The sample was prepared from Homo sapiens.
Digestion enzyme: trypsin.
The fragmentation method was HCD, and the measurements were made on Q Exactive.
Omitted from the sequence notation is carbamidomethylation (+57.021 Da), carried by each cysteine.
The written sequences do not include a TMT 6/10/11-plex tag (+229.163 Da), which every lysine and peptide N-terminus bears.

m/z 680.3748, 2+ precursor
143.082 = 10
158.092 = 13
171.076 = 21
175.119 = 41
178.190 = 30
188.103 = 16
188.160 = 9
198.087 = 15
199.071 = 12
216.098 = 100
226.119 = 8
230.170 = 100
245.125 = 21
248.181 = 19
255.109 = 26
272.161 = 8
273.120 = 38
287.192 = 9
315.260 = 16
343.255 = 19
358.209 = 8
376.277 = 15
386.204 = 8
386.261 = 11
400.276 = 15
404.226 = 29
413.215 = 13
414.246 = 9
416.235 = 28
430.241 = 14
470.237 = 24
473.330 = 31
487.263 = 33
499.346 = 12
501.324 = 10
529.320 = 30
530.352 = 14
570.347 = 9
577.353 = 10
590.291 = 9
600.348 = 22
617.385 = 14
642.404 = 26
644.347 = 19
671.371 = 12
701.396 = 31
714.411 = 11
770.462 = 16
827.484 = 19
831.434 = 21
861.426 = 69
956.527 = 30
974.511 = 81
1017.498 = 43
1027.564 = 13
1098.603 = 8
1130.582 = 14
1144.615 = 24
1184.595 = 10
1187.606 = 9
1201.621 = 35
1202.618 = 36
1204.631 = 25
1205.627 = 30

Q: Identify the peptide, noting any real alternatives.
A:
1. LGELQGEAASR [0.99]

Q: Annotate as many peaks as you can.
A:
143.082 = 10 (n/a)
158.092 = 13 (y1-NH3)
171.076 = 21 (n/a)
175.119 = 41 (y1)
178.190 = 30 (n/a)
188.103 = 16 (n/a)
188.160 = 9 (n/a)
198.087 = 15 (n/a)
199.071 = 12 (n/a)
216.098 = 100 (n/a)
226.119 = 8 (n/a)
230.170 = 100 (cleaved tag)
245.125 = 21 (y2-NH3)
248.181 = 19 (n/a)
255.109 = 26 (n/a)
272.161 = 8 (n/a)
273.120 = 38 (n/a)
287.192 = 9 (n/a)
315.260 = 16 (a1)
343.255 = 19 (b1)
358.209 = 8 (n/a)
376.277 = 15 (n/a)
386.204 = 8 (n/a)
386.261 = 11 (n/a)
400.276 = 15 (b2)
404.226 = 29 (y4)
413.215 = 13 (n/a)
414.246 = 9 (n/a)
416.235 = 28 (n/a)
430.241 = 14 (n/a)
470.237 = 24 (n/a)
473.330 = 31 (n/a)
487.263 = 33 (n/a)
499.346 = 12 (n/a)
501.324 = 10 (a3)
529.320 = 30 (b3)
530.352 = 14 (n/a)
570.347 = 9 (n/a)
577.353 = 10 (n/a)
590.291 = 9 (y6)
600.348 = 22 (n/a)
617.385 = 14 (n/a)
642.404 = 26 (b4)
644.347 = 19 (n/a)
671.371 = 12 (precursor-H2O++)
701.396 = 31 (n/a)
714.411 = 11 (n/a)
770.462 = 16 (b5)
827.484 = 19 (b6)
831.434 = 21 (y8)
861.426 = 69 (n/a)
956.527 = 30 (b7)
974.511 = 81 (n/a)
1017.498 = 43 (y10)
1027.564 = 13 (b8)
1098.603 = 8 (b9)
1130.582 = 14 (n/a)
1144.615 = 24 (n/a)
1184.595 = 10 (n/a)
1187.606 = 9 (n/a)
1201.621 = 35 (n/a)
1202.618 = 36 (n/a)
1204.631 = 25 (n/a)
1205.627 = 30 (n/a)

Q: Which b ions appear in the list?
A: b1, b2, b3, b4, b5, b6, b7, b8 and b9.

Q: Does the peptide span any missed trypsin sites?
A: There are none.